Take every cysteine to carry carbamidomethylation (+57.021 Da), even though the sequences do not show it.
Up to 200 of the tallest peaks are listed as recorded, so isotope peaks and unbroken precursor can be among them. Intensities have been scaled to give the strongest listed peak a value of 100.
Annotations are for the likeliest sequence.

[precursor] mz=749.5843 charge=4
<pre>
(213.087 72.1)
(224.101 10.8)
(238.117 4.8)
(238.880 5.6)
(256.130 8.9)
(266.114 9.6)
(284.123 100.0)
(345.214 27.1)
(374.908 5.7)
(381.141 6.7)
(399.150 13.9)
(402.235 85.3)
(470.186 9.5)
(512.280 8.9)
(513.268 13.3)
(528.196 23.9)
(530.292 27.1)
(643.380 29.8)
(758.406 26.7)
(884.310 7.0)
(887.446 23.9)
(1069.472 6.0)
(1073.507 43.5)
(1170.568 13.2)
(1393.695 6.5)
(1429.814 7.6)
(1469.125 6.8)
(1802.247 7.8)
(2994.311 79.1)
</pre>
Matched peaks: b3 = 284.12, y4 = 402.24, b2 = 213.09, y10 = 1073.51, y6 = 643.38, y3 = 345.21, y5 = 530.29, y7 = 758.41, internal PGEED = 528.20, y8 = 887.45, b4 = 399.15, y5-NH3 = 513.27, y11 = 1170.57, b3-H2O = 266.11, b5 = 470.19, y5-H2O = 512.28, a3 = 256.13, b4-H2O = 381.14
Leading candidate: DPADASEAHESSSRGEAGAPGEEDIQGPTK (strong, 90%)
Modifications: none | Formula: C120H187N37O53 | Theoretical neutral mass: 2994.3075 Da | Precursor error: +0.2 ppm | Matched intensity: 79% | Cleavages seen: 12 of 29 | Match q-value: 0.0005 | Measured neutral mass: 2994.308 Da | Residues the ladder does not order: D1-P2, S6-A19, G21-E22, P28-K30

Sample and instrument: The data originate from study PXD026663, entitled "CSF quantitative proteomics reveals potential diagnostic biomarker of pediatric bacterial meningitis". The sample under study is from Homo sapiens. Conditions of this sample: material: cerebrospinal fluid. Proteins were proteolysed with trypsin. Measurements were performed with Q Exactive as the instrument. The software merged each recognised isotope cluster into one peak at charge 1.